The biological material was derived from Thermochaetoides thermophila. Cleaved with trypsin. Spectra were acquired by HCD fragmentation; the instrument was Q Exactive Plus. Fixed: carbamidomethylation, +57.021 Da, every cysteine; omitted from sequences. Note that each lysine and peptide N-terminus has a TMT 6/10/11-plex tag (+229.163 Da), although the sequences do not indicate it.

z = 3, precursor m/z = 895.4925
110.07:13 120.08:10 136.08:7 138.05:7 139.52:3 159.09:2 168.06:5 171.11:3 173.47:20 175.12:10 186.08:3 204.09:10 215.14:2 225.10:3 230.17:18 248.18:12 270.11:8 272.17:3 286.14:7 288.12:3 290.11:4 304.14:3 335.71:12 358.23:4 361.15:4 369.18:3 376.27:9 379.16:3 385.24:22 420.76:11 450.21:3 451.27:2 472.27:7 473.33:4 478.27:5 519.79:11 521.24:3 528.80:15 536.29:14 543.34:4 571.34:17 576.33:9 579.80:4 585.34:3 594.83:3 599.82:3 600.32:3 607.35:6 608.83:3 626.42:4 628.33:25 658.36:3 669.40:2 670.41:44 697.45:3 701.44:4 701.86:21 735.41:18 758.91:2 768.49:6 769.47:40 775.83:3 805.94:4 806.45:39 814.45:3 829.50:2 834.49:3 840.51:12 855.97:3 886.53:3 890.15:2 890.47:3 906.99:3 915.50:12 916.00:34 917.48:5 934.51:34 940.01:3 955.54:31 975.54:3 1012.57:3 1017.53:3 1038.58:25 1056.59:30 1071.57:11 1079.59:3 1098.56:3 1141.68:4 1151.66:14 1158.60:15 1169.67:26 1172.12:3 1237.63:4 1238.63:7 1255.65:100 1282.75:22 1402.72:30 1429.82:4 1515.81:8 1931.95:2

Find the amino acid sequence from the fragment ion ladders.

Precursor m/z 895.4925 at 3+ works out to 2683.456 Da neutral mass.

The y series goes from the C-terminus, and its starting value is water plus a proton (19.018):
y1 175.12: +156.10 = R
y3 451.27: +276.15 = possibly L/I + Y (order not shown)
y5 607.35: +156.08 = possibly G + V (order not shown)
y? 735.41: +128.06 = possibly Q, or A + G (order not shown)
y? 806.45: +71.04 = A
y? 934.51: +128.06 = Q
y? 1071.57: +137.06 = H
y? 1158.60: +87.03 = S
y? 1255.65: +97.05 = P
y? 1402.72: +147.07 = F
y? 1515.81: +113.09 = L/I
The gap from the last y ion to the whole peptide (MH+) is 1168.65, which corresponds to residues left unassigned

b ladder, read from the N-terminal end, beginning with a proton (1.007):
b1 358.23: +357.22 = Q with the terminal +229.16
b2 472.27: +114.04 = N
b3 571.34: +99.07 = V
b4 670.41: +99.07 = V
b5 769.47: +99.06 = V
b6 840.51: +71.04 = A
b7 955.54: +115.03 = D
b8 1056.59: +101.05 = T
b9 1169.67: +113.08 = L/I
b10 1282.75: +113.08 = L/I
b11 1429.82: +147.07 = F

Combined: QNVVVADTLLFPSHQA<gap 128.06><gap 156.08><gap 276.15>R. These steps give only the mass of each gap. Mass does not tell L from I, so L stands for either.

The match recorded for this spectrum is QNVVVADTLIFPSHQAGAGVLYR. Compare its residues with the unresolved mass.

128.06 = GA (calculated 128.059)
156.08 = GV (calculated 156.090)
276.15 = LY (calculated 276.147)
Its calculated mass is 2683.465 Da, and the precursor gives 2683.456.

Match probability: 99%
Fragment ions:
ion	m/z
y1	175.12
y3	451.27
y5	607.35
y7	735.41
y8	806.45
y9	934.51
y10	1071.57
y10++	536.29
y11	1158.60
y11++	579.80
y12	1255.65
y12++	628.33
y13	1402.72
y13++	701.86
y14	1515.81
b1	358.23
b2	472.27
b3	571.34
b4	670.41
b5	769.47
b6	840.51
b7	955.54
b8	1056.59
b9	1169.67
b10	1282.75
b11	1429.82
b15++	940.01
b16++	975.54
y9-NH3	917.48
y12-NH3	1238.63
y15-H2O++	805.94
b8-H2O	1038.58
b9-H2O	1151.66
a3	543.34
a9	1141.68
internal VA	171.11
internal TL	215.14
internal SH	225.10
internal ADT-H2O	270.11
internal VAD	286.14
internal ADT	288.12
internal PSHQ	450.21
internal PSHQA	521.24
imm(H)	110.07
imm(F)	120.08
imm(Y)	136.08
whole tag	230.17